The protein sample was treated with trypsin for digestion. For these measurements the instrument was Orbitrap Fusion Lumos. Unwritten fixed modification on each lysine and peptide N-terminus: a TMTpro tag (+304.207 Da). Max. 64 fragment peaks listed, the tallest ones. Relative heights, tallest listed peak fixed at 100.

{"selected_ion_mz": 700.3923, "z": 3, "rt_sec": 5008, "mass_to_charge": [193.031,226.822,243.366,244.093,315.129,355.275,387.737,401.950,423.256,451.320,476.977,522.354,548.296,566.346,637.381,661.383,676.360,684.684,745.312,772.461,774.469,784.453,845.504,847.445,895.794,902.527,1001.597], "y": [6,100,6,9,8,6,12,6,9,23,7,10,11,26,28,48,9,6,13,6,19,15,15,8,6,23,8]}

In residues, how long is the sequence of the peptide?
14 residues.

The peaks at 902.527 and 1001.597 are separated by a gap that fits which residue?
Gap 99.070: valine (V), residue mass 99.068.

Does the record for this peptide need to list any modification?
Modifications to report: none.

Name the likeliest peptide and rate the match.
DQLIAGVQDAFADK - firm, 99%

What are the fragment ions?
244.093 is internal QD, 315.129 is internal QDA, 451.320 is y1, 548.296 is b2, 566.346 is y2, 637.381 is y3, 661.383 is b3, 774.469 is b4, 784.453 is y4, 845.504 is b5, 902.527 is b6, 1001.597 is b7

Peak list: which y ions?
y1, y2, y3 and y4.

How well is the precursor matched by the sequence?
m/z calculated: 700.3925. Resulting error: -0.2 ppm.

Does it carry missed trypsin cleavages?
It has none.